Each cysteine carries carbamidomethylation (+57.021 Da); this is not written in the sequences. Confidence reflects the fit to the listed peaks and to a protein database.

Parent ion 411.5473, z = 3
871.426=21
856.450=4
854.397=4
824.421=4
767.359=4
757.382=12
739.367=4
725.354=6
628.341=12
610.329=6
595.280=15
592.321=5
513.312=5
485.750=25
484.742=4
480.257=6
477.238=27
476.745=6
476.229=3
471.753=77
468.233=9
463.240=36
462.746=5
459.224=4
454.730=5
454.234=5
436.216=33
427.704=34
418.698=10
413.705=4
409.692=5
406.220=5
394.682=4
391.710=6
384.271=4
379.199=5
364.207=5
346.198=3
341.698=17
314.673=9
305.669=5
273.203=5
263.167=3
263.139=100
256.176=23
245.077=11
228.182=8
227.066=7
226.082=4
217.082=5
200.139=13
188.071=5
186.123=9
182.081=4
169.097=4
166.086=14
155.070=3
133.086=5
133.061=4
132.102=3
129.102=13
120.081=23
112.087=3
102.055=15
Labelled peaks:
* 166.086 = y1
* 263.139 = y2
* 256.176 = b2
* 384.271 = b3
* 513.312 = b4
* 628.341 = b5
* 314.673 = b5(2+)
* 757.382 = b6
* 379.199 = b6(2+)
* 871.426 = b7
* 436.216 = b7(2+)
* 485.750 = b8(2+)
* 459.224 = y4-NH3
* 120.081 = b2-NH3(2+)
* 610.329 = b5-H2O
* 305.669 = b5-H2O(2+)
* 739.367 = b6-H2O
* 854.397 = b7-NH3
* 427.704 = b7-NH3(2+)
* 476.745 = b8-H2O(2+)
* 477.238 = b8-NH3(2+)
* 228.182 = a2
* 217.082 = int. ED-CO
* 227.066 = int. ED-H2O
* 245.077 = int. ED
* 102.055 = E immonium
* 112.087 = R-NH3 immonium
Call: RVKEDENVPF
How sure: 99%
Next best: none close
Elemental formula: C54H85N15O18
Error: +0.3 ppm
Share of listed intensity explained: 57%
From protein: Ras-related protein Ral-A (RALA, P11233)
Protein positions: 113-122
Measured neutral mass: 1231.620 Da
Order taken from the database: R1-V2

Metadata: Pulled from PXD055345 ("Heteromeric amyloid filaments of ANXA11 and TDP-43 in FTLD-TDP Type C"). Sample source (organism): Homo sapiens. Recorded for this sample: material: prefrontal cortex, sarkosyl-insoluble filament extract; clinical group: FTLD-TDP type C; extract: sarkosyl-insoluble, chymotrypsin digest; fraction: 1. Protein digestion was performed with chymotrypsin. Peptides were fragmented with HCD and the spectra were recorded on Q Exactive Plus.